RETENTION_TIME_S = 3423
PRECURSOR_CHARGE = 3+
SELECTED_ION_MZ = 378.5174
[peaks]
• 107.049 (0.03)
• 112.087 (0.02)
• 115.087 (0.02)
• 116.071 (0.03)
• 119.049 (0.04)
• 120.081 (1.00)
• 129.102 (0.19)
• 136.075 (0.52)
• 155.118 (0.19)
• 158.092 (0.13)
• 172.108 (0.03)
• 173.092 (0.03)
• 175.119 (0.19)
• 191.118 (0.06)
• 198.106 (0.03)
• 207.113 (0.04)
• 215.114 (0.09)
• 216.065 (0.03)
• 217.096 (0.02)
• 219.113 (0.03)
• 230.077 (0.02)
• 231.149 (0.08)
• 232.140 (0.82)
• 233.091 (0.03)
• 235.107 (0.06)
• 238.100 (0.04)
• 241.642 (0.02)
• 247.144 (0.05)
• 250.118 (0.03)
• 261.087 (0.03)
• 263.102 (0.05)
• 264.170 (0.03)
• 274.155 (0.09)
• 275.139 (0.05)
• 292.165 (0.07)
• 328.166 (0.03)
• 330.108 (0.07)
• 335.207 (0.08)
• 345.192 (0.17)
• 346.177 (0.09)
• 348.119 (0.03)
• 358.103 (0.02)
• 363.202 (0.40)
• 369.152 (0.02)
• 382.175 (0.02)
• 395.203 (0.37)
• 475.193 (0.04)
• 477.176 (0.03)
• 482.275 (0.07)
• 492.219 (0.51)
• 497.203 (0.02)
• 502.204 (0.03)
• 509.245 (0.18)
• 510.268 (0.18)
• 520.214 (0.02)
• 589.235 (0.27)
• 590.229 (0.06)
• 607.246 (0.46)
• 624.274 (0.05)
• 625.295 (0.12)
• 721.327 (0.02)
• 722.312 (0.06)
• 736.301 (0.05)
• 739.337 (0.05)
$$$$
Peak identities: 175.119 = y1 +R; 232.140 = y2 +G; 395.203 = y3 +Y; 198.106 = y3++; 509.245 = y4 +N; 624.274 = y5 +D; 292.165 = b2 +KY; 363.202 = b3 +A; 510.268 = b4 +F; 625.295 = b5 +D; 739.337 = b6 +N; 158.092 = y1-NH3; 215.114 = y2-NH3; 492.219 = y4-NH3; 607.246 = y5-NH3; 274.155 = b2-H2O; 275.139 = b2-NH3; 345.192 = b3-H2O; 346.177 = b3-NH3; 721.327 = b6-H2O; 722.312 = b6-NH3; 264.170 = a2; 335.207 = a3; 482.275 = a4; 191.118 = int(AF-CO); 207.113 = int(YA-CO); 219.113 = int(AF); 230.077 = int(DN); 235.107 = int(YA); 263.102 = int(FD); 382.175 = int(YAF); 497.203 = int(YAFD); 112.087 = imm. R-NH3; 120.081 = imm. F; 136.075 = imm. Y
Match: KYAFDNYGR
Certainty: 99%
Mods: none
Chemical formula: C52H72N14O15
Precursor error: +0.2 ppm
Intensity explained: 79%
Backbone bonds with an ion: 7 of 8
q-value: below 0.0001
Observed mass: 1132.530 Da
Order taken from the database: K1-Y2

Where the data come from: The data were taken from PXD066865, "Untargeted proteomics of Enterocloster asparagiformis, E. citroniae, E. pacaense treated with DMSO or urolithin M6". Sample conditions: material: cell lysate; treatment: vehicle (DMSO); time: 4 h. Cleavage enzyme: trypsin. Spectra from Orbitrap Fusion.